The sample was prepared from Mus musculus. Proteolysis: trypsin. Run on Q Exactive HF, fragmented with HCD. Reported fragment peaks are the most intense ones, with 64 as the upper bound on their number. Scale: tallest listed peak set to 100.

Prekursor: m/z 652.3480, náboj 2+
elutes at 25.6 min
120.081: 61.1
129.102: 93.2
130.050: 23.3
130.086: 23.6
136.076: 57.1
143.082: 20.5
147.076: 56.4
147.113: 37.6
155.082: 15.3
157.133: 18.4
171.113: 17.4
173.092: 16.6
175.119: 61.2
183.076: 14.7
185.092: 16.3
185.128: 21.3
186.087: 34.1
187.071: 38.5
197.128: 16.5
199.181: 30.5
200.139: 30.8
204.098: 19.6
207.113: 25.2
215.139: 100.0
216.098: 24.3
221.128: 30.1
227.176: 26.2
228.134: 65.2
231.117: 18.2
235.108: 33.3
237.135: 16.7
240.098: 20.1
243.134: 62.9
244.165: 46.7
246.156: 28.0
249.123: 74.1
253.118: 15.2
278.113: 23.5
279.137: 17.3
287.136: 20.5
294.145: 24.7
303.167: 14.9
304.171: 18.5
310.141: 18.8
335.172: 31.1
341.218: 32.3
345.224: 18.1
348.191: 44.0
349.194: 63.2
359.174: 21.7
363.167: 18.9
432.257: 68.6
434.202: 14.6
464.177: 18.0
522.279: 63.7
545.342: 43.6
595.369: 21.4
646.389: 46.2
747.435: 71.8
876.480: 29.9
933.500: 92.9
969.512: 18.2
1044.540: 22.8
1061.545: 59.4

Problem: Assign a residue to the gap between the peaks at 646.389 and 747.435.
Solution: It works out to 101.046, which fits threonine (T) (residue mass 101.048).

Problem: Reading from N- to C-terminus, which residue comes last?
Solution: R = arginine.

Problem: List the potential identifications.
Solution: LEQGETTLSVAR
Assignment confidence: 99%

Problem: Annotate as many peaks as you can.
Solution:
  175.119 y1
  246.156 y2
  345.224 y3
  432.257 y4
  545.342 y5
  646.389 y6
  747.435 y7
  876.480 y8
  933.500 y9
  243.134 b2
  1044.540 y10-NH3
  522.279 y10-H2O 2+
  215.139 a2

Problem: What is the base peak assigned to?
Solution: m/z: 215.139 | Ion: a2 | Description: the first 2 residues (LE), charge 1+, minus CO